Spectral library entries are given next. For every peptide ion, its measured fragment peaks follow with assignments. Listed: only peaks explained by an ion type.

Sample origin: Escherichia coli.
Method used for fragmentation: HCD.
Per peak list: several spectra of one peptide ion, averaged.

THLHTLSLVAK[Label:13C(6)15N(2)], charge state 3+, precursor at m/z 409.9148
110.07: 9999 [Imm-H]
137.12: 4174 [y1-H2O]
155.13: 2448 [y1]
221.10: 577 [b2-H2O]
226.16: 1986 [y2]
239.11: 2406 [b2]
245.13: 558 [b4(2+)]
300.19: 545 [int SLV]
325.23: 593 [y3]
334.19: 616 [b3-H2O]
386.71: 481 [b7-H2O(2+)]
489.26: 567 [b4]
525.35: 516 [y5]
772.41: 476 [b7-H2O]
Certainty: 0.99